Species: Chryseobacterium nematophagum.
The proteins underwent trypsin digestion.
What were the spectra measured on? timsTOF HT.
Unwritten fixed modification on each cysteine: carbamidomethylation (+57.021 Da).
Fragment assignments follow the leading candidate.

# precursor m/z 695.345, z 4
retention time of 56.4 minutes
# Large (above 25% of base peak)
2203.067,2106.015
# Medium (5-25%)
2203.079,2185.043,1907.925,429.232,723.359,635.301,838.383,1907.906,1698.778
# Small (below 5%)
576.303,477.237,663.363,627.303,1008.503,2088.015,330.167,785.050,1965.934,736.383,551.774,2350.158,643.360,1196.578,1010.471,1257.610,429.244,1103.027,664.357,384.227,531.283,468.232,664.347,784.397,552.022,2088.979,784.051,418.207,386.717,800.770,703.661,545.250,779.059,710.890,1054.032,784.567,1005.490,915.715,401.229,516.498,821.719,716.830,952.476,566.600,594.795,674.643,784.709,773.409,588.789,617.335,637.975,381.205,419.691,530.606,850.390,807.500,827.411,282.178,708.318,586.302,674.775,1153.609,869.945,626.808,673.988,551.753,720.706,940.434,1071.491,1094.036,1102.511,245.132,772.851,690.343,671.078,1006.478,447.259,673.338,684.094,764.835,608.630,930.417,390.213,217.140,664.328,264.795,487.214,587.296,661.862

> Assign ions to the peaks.
- y4, 586.302
- y5 +H, 723.359
- y6 +D, 838.383
- y6 2+, 419.691
- y8 +GI, 1008.503
- y10 2+ +FN, 635.301
- y11 2+ +Y, 716.830
- y13 3+ +HQ, 566.600
- y15 +PI, 1907.925
- y17 +PT, 2106.015
- y18 +P, 2203.067
- y19 +F, 2350.158
- y19 3+, 784.051
- b4, 429.232
- b5 +F, 576.303
- y11-NH3 2+, 708.318
- y17-H2O, 2088.015
- y17-NH3, 2088.979
- y18-H2O, 2185.043
- b3-H2O, 282.178
- int. SLE, 330.167
- int. SLEF, 477.237
- int. PPTPIH, 643.360

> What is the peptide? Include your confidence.
VSLEFPPTPIHQYFNGIDHFYTR
Posterior probability: 0.99

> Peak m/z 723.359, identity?
m/z 723.359 is labelled y5, which refers to the last 5 residues (HFYTR), charge 1+.

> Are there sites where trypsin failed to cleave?
No site was missed.

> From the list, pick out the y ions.
y4, y5, y6, y8, y10, y11, y13, y15, y17, y18 and y19.